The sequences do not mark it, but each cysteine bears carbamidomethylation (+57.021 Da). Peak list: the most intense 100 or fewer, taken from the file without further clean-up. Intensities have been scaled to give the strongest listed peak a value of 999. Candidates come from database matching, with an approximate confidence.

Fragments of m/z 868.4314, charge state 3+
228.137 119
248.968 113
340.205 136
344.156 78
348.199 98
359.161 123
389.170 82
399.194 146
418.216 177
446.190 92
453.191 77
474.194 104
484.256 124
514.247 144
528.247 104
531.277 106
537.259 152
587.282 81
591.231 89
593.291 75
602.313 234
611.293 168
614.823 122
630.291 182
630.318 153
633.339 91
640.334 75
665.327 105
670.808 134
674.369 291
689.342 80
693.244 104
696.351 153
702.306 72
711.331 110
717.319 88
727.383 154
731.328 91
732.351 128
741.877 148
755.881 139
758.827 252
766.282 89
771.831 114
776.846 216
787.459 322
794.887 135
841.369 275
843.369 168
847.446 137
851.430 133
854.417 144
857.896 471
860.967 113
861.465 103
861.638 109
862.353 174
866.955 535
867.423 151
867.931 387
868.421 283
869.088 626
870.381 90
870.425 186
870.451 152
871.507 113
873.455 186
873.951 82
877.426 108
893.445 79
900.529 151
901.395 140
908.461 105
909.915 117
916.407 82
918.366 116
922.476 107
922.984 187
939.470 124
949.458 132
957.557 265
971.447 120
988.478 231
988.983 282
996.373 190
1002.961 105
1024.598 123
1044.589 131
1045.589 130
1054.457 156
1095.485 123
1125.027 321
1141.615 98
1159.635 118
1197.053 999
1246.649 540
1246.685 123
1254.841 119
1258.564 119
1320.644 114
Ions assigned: 674.37 = y6, 787.46 = y7, 900.53 = y8, 957.56 = y9, 1044.59 = y10, 1159.64 = y11, 1246.65 = y12, 873.46 = y18^2, 922.98 = y19^2, 474.19 = b5, 1258.56 = b14, 1141.62 = y11-H2O, 614.82 = y12-H2O^2, 841.37 = b9-NH3, 344.16 = int(GSAQ), 873.95 = y18^2 isotope, 1045.59 = y10 isotope
Putative peptide: NASNSDGLVGSAQGVSDSGLLDLLEGK (fairly confident)
Modifications: none | Chemical formula: C107H179N31O44 | Precursor error: +0.1 ppm | Matched intensity: 19% | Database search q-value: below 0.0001

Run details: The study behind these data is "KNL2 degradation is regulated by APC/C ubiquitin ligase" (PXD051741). Sample origin: Arabidopsis thaliana. Experimental condition: extract: IgG bead affinity purification, in-gel tryptic digest. The peptides come from proteins digested with trypsin. Spectra were acquired on maXis.